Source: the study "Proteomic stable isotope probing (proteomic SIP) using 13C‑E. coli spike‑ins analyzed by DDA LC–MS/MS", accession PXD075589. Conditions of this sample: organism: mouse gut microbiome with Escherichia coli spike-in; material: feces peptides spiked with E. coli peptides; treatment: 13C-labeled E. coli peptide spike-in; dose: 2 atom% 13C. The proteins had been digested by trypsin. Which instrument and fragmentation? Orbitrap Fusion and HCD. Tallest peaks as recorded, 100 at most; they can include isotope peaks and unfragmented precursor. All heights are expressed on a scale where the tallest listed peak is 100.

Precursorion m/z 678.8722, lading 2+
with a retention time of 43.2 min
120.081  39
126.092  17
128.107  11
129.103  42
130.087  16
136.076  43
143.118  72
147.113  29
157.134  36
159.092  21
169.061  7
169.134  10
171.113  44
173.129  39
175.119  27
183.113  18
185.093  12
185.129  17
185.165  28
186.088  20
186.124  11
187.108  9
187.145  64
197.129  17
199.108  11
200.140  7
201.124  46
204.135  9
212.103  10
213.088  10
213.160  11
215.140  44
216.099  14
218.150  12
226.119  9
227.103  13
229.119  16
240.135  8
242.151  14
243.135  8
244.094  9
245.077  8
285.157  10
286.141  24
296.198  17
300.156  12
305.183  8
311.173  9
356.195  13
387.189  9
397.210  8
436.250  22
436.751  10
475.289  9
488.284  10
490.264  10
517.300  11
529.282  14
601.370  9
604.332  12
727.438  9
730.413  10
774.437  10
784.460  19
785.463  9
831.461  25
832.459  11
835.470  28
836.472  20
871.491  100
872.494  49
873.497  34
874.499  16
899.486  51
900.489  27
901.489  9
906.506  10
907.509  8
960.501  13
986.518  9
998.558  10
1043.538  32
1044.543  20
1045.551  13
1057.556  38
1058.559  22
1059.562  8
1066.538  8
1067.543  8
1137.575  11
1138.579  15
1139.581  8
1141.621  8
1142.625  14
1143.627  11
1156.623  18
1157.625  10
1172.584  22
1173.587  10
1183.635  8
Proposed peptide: VTLGDPGIEQSLK
Assignment confidence: 99%
Other contenders: none
Mods: none
Molecular formula: C59H101N15O21
Calculated monoisotopic mass: 1355.7296 Da
Mass error: +0.1 ppm
Bond coverage: 8 of 12
Cleavage: one end was not made by the enzyme
Peak assignments: y_1 147.113, y_4 475.289, y_5 604.332, y_7 774.437, y_8 871.491, y_8++ 436.250, y_9 986.518, y_10 1043.538, y_11 1156.623, b_2 201.124, y_1-H2O 129.103, y_1-NH3 130.087, b_2-H2O 183.113, b_3-H2O 296.198, a_2 173.129, internal-LGD 286.141, internal-GIE 300.156, internal-TLGD 387.189, internal-PGIE 397.210, y_8++ M+1 436.751, y_8 M+1 872.494, y_8 M+2 873.497, y_8 M+3 874.499, y_10 M+1 1044.543, y_10 M+2 1045.551, y_11 M+1 1157.625